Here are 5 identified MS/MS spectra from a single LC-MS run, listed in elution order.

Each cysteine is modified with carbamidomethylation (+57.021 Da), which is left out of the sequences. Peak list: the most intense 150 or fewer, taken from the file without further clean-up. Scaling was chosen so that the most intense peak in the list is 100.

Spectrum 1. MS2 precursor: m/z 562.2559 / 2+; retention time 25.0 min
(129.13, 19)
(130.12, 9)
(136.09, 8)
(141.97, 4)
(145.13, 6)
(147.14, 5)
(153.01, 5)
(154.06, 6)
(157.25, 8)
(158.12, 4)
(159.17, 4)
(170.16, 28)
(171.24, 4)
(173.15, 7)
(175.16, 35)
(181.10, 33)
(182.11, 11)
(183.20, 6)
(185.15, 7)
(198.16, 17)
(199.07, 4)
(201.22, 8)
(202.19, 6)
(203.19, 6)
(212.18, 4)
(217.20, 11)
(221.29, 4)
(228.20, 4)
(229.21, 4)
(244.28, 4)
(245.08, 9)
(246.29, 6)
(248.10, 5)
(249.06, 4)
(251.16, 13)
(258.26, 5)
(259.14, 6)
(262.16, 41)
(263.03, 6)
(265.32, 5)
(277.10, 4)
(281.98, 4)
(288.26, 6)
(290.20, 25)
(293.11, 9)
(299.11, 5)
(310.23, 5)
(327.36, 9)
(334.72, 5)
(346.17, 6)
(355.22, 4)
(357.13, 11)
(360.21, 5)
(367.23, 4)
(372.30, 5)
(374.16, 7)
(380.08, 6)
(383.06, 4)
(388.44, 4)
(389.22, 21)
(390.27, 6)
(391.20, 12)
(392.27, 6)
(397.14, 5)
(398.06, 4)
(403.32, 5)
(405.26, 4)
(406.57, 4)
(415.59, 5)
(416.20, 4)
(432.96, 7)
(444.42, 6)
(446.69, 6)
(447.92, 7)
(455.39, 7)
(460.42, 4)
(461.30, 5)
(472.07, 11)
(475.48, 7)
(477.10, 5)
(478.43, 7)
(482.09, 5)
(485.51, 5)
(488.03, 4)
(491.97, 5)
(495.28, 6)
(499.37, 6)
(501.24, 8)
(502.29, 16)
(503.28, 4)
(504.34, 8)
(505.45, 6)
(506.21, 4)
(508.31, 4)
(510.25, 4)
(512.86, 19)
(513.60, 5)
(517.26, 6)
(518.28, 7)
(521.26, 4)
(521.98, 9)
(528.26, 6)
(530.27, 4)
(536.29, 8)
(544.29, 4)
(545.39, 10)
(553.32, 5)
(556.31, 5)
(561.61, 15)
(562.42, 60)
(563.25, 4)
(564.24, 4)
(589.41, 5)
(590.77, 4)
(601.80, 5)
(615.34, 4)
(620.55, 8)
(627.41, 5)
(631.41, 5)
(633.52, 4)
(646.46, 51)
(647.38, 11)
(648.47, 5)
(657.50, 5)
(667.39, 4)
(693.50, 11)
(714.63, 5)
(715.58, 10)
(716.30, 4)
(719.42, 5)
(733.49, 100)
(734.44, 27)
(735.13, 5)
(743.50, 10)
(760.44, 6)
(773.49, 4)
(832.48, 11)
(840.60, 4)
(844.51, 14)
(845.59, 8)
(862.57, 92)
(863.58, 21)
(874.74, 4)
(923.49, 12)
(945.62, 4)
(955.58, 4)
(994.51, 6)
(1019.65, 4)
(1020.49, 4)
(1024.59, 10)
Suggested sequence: NM[Oxidation]ESGSIVDR
Conf.: 99%
Next best: none found
PTMs: oxidation on M2
Protein: Elongation factor P (efp, Q9RY32)
Position in protein: 43-52
Residues the ladder does not order: N1-M2
Ions assigned: y1 = 175.16 | y2 = 290.20 | y3 = 389.22 | y4 = 502.29 | y5 = 589.41 | y6 = 646.46 | y7 = 733.49 | y8 = 862.57 | b2 = 262.16 | b3 = 391.20 | y3-NH3 = 372.30 | y8-H2O = 844.51 | b2-NH3 = 245.08 | b3-NH3 = 374.16 | b5-H2O = 517.26 | y3 isotope = 390.27 | y4 isotope = 503.28 | y6 isotope = 647.38 | y7 isotope = 734.44 | y8-H2O isotope = 845.59 | y8 isotope = 863.58

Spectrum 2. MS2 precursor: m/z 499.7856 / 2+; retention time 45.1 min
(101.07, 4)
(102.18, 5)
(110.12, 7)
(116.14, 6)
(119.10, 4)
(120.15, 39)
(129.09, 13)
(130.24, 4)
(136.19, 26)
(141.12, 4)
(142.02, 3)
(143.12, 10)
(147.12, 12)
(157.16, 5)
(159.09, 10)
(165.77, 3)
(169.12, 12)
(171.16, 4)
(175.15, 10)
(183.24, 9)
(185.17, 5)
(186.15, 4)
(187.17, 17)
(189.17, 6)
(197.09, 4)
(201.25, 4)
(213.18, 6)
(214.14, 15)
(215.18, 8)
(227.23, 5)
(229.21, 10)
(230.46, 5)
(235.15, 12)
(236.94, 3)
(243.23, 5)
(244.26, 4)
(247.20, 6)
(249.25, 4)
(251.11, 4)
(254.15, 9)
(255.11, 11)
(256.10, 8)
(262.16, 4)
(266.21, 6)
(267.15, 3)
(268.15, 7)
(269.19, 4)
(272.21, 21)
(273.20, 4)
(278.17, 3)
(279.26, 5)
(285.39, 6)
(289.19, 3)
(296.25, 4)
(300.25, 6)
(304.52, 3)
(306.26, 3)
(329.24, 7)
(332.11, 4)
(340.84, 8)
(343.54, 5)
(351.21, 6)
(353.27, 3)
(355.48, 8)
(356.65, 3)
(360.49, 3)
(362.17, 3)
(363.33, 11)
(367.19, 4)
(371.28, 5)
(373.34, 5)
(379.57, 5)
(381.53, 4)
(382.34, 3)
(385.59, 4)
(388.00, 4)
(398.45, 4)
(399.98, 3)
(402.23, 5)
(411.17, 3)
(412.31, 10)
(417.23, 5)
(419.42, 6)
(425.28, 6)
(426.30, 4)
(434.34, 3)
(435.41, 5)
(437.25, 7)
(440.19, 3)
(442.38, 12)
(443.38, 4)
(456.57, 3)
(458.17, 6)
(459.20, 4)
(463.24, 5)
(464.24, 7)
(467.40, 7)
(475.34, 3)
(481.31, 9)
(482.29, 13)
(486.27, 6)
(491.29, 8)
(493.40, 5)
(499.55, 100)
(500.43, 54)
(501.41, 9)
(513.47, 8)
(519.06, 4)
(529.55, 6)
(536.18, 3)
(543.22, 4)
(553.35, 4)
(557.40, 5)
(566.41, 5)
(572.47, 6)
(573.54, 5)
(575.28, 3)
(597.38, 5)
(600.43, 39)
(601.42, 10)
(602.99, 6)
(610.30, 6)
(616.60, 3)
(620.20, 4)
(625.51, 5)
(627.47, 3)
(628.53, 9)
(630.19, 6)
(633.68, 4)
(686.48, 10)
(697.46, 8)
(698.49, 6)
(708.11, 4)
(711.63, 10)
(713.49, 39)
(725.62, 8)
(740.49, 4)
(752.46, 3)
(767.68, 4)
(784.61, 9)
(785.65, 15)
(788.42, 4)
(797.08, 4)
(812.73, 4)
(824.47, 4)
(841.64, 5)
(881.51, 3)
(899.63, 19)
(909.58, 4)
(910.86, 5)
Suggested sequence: VSSPVSIGPR
Conf.: 99%
Next best: none found
PTMs: none
Protein: Desiccation/radiation resistance protein DR_1769 (DR_1769, Q9RTJ3)
Position in protein: 65-74
Residues the ladder does not order: S3-P4, V5-S6
Ions assigned: y1 = 175.15 | y2 = 272.21 | y3 = 329.24 | y4 = 442.38 | y6 = 628.53 | y9 = 899.63 | b2 = 187.17 | b4 = 371.28 | b6 = 557.40 | b9 = 824.47 | y1-H2O = 157.16 | y9-H2O = 881.51 | b2-H2O = 169.12 | b4-H2O = 353.27 | a2 = 159.09 | y4 isotope = 443.38

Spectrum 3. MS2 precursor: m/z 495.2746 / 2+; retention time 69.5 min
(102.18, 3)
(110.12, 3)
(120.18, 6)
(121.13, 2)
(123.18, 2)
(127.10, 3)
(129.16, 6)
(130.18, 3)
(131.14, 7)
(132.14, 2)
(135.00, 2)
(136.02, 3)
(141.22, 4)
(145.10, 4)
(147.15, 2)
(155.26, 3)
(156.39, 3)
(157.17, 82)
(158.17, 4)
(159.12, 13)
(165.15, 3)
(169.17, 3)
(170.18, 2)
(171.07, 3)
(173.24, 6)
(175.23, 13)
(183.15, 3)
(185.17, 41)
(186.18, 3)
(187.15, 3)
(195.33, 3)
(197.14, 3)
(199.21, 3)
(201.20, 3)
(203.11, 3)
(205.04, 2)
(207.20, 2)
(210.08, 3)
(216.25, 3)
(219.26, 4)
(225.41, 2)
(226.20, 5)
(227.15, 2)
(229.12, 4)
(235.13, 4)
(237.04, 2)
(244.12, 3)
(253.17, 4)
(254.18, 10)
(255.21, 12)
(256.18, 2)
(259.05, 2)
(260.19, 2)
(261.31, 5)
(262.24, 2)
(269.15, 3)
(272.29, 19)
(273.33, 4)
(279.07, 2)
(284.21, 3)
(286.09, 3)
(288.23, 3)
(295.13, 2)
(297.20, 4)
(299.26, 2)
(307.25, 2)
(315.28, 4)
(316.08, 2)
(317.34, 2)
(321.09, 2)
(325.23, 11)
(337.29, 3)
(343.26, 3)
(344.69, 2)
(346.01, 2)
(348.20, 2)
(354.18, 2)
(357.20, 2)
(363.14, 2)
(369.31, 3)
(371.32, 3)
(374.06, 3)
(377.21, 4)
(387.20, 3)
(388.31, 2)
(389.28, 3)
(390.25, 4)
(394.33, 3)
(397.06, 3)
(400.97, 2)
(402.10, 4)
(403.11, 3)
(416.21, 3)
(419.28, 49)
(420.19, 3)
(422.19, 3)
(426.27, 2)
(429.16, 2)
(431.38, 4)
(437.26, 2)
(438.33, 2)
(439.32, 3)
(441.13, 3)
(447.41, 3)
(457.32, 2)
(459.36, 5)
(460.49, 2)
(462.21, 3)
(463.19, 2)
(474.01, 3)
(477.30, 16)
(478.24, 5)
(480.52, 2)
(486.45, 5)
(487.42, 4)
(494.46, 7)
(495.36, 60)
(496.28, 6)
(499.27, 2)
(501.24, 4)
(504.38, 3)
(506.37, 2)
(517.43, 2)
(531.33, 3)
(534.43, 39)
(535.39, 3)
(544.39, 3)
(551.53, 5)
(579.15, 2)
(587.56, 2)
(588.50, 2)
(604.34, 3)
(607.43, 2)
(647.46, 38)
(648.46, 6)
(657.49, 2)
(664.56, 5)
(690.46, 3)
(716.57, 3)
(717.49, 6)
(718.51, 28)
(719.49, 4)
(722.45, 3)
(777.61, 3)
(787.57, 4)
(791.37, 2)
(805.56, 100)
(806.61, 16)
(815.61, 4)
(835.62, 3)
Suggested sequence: ALSALDFPR
Conf.: 99%
Next best: none found
PTMs: none
Protein: Endonuclease MutS2 (mutS2, Q9RSZ3)
Position in protein: 12-20
Residues the ladder does not order: A1-L2, S3-A4, F7-P8
Ions assigned: y1 = 175.23 | y3 = 419.28 | y4 = 534.43 | y5 = 647.46 | y7 = 805.56 | b2 = 185.17 | b8 = 815.61 | b4-H2O = 325.23 | a2 or y1-H2O = 157.17 | b3-H2O or y2-H2O = 254.18 | y2-NH3 or b3-NH3 = 255.21 | y2 or b3 = 272.29 | y6 or b7 = 718.51 | F immonium = 120.18 | y3 isotope = 420.19 | y4 isotope = 535.39 | y5 isotope = 648.46 | y7 isotope = 806.61

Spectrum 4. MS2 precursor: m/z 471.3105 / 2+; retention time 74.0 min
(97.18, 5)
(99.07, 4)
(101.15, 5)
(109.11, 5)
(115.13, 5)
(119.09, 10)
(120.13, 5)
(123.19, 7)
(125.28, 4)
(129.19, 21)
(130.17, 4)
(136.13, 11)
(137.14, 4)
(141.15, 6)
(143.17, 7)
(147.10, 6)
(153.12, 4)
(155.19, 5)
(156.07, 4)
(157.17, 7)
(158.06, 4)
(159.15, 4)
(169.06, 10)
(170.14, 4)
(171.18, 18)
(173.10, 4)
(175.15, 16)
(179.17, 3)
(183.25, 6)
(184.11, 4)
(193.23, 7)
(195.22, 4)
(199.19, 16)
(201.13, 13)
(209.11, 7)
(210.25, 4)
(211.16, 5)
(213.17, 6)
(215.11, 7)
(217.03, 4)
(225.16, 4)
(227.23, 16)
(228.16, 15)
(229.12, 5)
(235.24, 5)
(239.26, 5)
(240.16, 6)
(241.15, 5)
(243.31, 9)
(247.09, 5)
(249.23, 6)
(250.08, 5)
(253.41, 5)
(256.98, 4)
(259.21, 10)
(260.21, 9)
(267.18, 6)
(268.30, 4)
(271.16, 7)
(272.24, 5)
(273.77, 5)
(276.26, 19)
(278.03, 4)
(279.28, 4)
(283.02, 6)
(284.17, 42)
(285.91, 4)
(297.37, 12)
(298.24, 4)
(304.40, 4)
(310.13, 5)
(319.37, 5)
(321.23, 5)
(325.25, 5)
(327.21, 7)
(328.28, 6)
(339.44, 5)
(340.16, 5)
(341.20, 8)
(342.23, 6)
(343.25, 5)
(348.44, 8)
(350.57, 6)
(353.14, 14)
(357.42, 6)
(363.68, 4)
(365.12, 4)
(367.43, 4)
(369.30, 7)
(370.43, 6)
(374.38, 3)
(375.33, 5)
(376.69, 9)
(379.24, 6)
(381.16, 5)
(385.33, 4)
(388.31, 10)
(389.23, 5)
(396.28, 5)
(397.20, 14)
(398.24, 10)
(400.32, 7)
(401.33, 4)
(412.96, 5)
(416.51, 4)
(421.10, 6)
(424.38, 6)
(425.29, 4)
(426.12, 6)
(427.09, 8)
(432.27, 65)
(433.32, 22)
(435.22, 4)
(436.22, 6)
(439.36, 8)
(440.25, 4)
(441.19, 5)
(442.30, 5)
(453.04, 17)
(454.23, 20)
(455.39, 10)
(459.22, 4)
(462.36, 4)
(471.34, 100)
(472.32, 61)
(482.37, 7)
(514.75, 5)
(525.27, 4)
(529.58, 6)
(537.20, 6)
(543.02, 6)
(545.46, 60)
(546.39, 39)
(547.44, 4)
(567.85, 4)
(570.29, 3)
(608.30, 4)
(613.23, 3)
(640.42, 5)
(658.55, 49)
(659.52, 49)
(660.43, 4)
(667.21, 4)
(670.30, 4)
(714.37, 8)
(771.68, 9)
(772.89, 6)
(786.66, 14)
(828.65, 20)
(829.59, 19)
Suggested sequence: LGILLGVTR
Conf.: 99%
Next best: none found
PTMs: none
Protein: Uncharacterized protein (DR_1116, Q9RVB3)
Position in protein: 311-319
Residues the ladder does not order: none
Ions assigned: y1 = 175.15 | y2 = 276.26 | y3 = 375.33 | y4 = 432.27 | y5 = 545.46 | y6 = 658.55 | y7 = 771.68 | y8 = 828.65 | b2 = 171.18 | b3 = 284.17 | b4 = 397.20 | y1-H2O = 157.17 | b2-H2O = 153.12 | b4-H2O = 379.24 | a2 = 143.17 | y4 isotope = 433.32

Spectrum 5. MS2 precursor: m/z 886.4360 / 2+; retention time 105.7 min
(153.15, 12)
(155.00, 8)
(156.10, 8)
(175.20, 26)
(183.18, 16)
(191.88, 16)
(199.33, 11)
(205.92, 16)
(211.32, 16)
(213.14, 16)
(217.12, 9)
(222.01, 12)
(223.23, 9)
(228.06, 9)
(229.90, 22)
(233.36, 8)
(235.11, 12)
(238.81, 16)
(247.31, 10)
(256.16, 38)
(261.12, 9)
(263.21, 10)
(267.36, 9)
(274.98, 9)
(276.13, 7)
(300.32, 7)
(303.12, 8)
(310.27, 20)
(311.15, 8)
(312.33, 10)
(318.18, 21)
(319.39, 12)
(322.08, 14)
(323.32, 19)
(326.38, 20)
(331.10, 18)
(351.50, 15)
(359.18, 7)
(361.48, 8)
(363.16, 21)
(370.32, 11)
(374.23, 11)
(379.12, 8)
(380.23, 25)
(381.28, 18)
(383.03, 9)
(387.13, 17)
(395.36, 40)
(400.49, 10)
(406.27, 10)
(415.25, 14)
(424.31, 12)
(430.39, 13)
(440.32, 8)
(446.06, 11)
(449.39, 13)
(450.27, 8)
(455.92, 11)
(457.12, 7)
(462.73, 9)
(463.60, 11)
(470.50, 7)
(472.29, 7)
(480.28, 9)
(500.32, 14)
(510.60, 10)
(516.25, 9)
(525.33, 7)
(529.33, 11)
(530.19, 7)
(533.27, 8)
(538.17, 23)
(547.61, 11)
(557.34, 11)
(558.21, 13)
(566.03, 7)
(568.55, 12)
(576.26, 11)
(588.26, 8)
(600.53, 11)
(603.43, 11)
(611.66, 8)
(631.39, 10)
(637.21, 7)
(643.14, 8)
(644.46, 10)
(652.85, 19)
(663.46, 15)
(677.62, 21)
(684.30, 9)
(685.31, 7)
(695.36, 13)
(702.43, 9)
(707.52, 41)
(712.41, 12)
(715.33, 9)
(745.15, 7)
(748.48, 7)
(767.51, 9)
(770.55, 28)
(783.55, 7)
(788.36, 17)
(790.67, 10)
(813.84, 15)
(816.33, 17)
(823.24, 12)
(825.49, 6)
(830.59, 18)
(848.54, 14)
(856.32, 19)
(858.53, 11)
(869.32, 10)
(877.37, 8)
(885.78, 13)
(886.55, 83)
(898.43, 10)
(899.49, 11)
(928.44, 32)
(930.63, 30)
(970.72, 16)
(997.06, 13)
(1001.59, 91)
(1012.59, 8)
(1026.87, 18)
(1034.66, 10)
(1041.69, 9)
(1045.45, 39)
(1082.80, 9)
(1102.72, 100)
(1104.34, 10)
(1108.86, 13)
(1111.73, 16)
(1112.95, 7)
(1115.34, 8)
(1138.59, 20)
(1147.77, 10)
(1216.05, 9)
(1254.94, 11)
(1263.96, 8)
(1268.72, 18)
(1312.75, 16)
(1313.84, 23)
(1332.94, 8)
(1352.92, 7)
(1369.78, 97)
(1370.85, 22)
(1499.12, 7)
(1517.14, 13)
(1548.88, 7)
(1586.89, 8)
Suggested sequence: AALFGPLTAFGDTDGYR
Conf.: 99%
Next best: none found
PTMs: none
Protein: Ribosomal RNA large subunit methyltransferase DR_0049 (DR_0049, Q9RYA1)
Position in protein: 99-115
Residues the ladder does not order: A1-L3, G11-D12, T13-D14, G15-Y16
Ions assigned: y1 = 175.20 | y3 = 395.36 | y5 = 611.66 | y7 = 783.55 | y8 = 930.63 | y9 = 1001.59 | y10 = 1102.72 | y12 = 1312.75 | y13 = 1369.78 | b3 = 256.16 | b6 = 557.34 | y13 isotope = 1370.85

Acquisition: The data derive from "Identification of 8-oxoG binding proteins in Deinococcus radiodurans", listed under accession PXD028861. The sample was obtained from Deinococcus radiodurans R1 = ATCC 13939 = DSM 20539. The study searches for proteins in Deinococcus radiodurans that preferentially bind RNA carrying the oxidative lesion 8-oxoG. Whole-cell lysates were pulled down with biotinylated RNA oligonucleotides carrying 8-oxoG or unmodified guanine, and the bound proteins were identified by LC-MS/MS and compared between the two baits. Conditions of this sample: strain: R1 (ATCC 13939); material: whole-cell lysate; genotype: wild type; treatment: 8-oxoG-modified RNA bait; medium: TGY; time: harvested at OD600 0.8; extract: RNA affinity pull-down eluate. Protease used: trypsin. Fragmentation by HCD. Fragment m/z values are accurate only to about 0.5.